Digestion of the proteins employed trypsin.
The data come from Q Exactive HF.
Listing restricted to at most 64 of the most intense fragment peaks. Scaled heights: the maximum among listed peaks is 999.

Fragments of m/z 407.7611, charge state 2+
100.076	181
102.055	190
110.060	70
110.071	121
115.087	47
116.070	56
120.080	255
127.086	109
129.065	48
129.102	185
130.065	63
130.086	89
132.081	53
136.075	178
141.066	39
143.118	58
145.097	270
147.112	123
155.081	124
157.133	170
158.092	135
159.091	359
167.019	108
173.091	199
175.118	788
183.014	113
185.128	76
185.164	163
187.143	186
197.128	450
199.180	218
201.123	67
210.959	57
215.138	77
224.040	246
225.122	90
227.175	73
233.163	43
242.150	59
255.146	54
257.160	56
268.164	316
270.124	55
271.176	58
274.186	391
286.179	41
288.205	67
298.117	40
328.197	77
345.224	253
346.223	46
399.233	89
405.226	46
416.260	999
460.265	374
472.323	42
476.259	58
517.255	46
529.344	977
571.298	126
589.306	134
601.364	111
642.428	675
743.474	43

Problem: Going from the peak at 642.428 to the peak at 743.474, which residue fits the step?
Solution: The distance between the peaks is 101.046, which fits the residue mass of threonine (T), 101.048.

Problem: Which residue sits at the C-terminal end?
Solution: R = arginine.

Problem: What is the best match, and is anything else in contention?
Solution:
1. ATLLAGIR (very strong)

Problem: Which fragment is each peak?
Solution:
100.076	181 [unknown]
102.055	190 [unknown]
110.060	70 [unknown]
110.071	121 [unknown]
115.087	47 [unknown]
116.070	56 [unknown]
120.080	255 [unknown]
127.086	109 [unknown]
129.065	48 [int. AG]
129.102	185 [unknown]
130.065	63 [unknown]
130.086	89 [unknown]
132.081	53 [unknown]
136.075	178 [unknown]
141.066	39 [unknown]
143.118	58 [unknown]
145.097	270 [a2]
147.112	123 [unknown]
155.081	124 [b2-H2O]
157.133	170 [int. LA-CO]
158.092	135 [y1-NH3]
159.091	359 [unknown]
167.019	108 [unknown]
173.091	199 [b2]
175.118	788 [y1]
183.014	113 [unknown]
185.128	76 [int. LA]
185.164	163 [unknown]
187.143	186 [int. TL-CO]
197.128	450 [int. TL-H2O]
199.180	218 [int. LL-CO]
201.123	67 [unknown]
210.959	57 [unknown]
215.138	77 [int. TL]
224.040	246 [unknown]
225.122	90 [unknown]
227.175	73 [int. LL]
233.163	43 [unknown]
242.150	59 [int. LAG]
255.146	54 [unknown]
257.160	56 [unknown]
268.164	316 [b3-H2O]
270.124	55 [unknown]
271.176	58 [y2-NH3]
274.186	391 [unknown]
286.179	41 [b3]
288.205	67 [y2]
298.117	40 [unknown]
328.197	77 [y3-NH3]
345.224	253 [y3]
346.223	46 [unknown]
399.233	89 [y4-NH3]
405.226	46 [unknown]
416.260	999 [y4]
460.265	374 [unknown]
472.323	42 [unknown]
476.259	58 [unknown]
517.255	46 [unknown]
529.344	977 [y5]
571.298	126 [unknown]
589.306	134 [unknown]
601.364	111 [unknown]
642.428	675 [y6]
743.474	43 [y7]

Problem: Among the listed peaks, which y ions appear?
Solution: y1, y2, y3, y4, y5, y6 and y7.

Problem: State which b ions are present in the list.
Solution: b2 and b3.

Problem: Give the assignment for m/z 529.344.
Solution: m/z 529.344: y5, the last 5 residues (LAGIR), charge 1+.

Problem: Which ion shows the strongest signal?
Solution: m/z 416.260 = y4; the last 4 residues (AGIR), charge 1+.